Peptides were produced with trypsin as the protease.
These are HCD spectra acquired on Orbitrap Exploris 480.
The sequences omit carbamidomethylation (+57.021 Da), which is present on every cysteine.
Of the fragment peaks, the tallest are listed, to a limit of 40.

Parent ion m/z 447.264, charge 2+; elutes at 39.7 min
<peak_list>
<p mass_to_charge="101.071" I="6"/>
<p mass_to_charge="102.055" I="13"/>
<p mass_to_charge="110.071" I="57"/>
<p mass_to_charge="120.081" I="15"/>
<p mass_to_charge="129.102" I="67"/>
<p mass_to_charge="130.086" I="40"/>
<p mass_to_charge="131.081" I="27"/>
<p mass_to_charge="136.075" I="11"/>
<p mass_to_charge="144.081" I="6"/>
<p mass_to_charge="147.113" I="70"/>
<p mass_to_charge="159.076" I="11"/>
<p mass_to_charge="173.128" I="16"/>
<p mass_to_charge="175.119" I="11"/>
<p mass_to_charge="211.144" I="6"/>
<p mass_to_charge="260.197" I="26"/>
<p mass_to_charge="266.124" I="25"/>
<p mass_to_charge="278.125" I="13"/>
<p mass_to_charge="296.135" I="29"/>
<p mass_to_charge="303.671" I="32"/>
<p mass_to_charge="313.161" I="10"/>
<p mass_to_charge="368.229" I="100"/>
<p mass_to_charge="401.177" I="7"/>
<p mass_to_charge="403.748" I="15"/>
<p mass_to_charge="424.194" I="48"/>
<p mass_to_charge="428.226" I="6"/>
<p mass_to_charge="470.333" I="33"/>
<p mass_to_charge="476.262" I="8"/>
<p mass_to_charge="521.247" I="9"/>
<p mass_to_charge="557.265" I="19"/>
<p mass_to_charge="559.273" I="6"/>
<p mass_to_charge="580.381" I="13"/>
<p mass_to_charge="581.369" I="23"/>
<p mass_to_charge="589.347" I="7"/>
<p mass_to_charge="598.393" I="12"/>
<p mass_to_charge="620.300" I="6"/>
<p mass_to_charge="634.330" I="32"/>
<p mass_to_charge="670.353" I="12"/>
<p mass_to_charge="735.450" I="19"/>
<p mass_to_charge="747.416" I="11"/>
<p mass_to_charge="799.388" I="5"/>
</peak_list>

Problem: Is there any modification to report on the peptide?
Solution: None to report.

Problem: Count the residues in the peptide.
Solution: Number of residues: 8.

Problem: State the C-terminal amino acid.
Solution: K (lysine).

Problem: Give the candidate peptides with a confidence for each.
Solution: SAHQPIIK
Conf.: 99%

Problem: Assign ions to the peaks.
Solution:
m/z 368.229: y6²⁺
m/z 147.113: y1
m/z 129.102: y1-H2O
m/z 110.071: imm H
m/z 424.194: b4
m/z 130.086: y1-NH3
m/z 470.333: y4
m/z 634.330: b6
m/z 296.135: b3
m/z 131.081: a2
m/z 260.197: y2
m/z 266.124: HQ internal
m/z 581.369: y5-NH3
m/z 735.450: y6
m/z 403.748: y7²⁺
m/z 278.125: b3-H2O
m/z 598.393: y5
m/z 747.416: b7
m/z 159.076: b2
m/z 521.247: b5
m/z 476.262: HQPI internal
m/z 211.144: PI internal
m/z 101.071: imm Q

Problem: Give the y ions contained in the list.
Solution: y1, y2, y4, y5, y6 and y7.